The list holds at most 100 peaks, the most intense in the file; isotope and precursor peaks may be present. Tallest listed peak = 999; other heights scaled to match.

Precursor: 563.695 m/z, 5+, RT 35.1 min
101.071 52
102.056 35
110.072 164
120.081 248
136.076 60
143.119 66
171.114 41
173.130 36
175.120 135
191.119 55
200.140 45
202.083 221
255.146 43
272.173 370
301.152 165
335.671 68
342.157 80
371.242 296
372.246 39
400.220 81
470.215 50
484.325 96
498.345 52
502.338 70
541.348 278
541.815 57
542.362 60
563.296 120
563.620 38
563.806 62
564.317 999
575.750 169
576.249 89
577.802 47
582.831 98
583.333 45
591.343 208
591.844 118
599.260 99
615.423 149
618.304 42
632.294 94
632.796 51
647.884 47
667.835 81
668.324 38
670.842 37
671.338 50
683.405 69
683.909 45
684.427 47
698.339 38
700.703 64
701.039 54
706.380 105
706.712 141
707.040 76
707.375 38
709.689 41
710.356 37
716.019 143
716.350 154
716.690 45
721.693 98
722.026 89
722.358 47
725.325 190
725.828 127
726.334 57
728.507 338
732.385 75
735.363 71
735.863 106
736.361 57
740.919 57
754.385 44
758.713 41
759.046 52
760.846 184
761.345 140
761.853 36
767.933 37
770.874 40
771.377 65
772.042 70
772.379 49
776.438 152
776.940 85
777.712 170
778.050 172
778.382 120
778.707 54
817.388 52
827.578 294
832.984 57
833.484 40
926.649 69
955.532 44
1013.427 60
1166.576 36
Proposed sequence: FGHQEVDAEHLADALVRQEQGLVPR (confidence 0.99)
Mods: none | Molecular formula: C122H192N38O39 | Monoisotopic mass: 2813.4209 Da | Explained intensity: 55% | Cleavages seen: 17 of 24 | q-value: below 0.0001 | Order not shown by the fragments: F1-H3, D7-H10, R17-E19
Fragment matches: [(272.17, "y2"), (371.24, "y3"), (541.35, "y5"), (120.08, "imm. F"), (591.34, "y10 2+"), (725.33, "b13 2+"), (760.85, "b14 2+"), (778.05, "b21 3+ iso1"), (777.71, "b21 3+"), (575.75, "b10 2+"), (110.07, "imm. H"), (716.35, "b19 3+ iso1"), (776.44, "y14 2+"), (716.02, "b19 3+"), (706.71, "y19 3+ iso1"), (761.35, "b14 2+ iso1"), (175.12, "y1"), (725.83, "b13 2+ iso1"), (778.38, "b21 3+ iso2"), (591.84, "y10 2+ iso1"), (706.38, "y19 3+"), (599.26, "b5"), (582.83, "y10-NH3 2+"), (484.33, "y4"), (632.29, "b11 2+"), (576.25, "b10 2+ iso1"), (776.94, "y14 2+ iso1"), (342.16, "b3"), (707.04, "y19 3+ iso2"), (683.41, "y12 2+"), (143.12, "internal-GL-CO"), (740.92, "y13 2+"), (726.33, "b13 2+ iso2"), (832.98, "y15 2+"), (541.82, "y9 2+"), (759.05, "b20 3+ iso1"), (101.07, "imm. Q"), (817.39, "b15 2+"), (632.80, "b11 2+ iso1"), (470.22, "b4"), (647.88, "y11 2+"), (583.33, "y10-NH3 2+ iso1"), (683.91, "y12 2+ iso1"), (716.69, "b19 3+ iso2"), (255.15, "y2-NH3"), (758.71, "b20 3+"), (171.11, "internal-GL"), (833.48, "y15 2+ iso1"), (372.25, "y3 iso1"), (707.38, "y19 3+ iso3"), (761.85, "b14 2+ iso2"), (102.06, "imm. E")]

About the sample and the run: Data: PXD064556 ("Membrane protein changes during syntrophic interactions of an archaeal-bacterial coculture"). Organisms in this study: Nitratidesulfovibrio vulgaris str. Hildenborough and Methanococcus maripaludis S2. The sample: material: whole cells; medium: CCMA medium, anaerobic, 37 °C; time: stationary phase. Enzyme used for proteolysis: trypsin. Spectra were acquired by HCD fragmentation; the instrument was Orbitrap Exploris 480.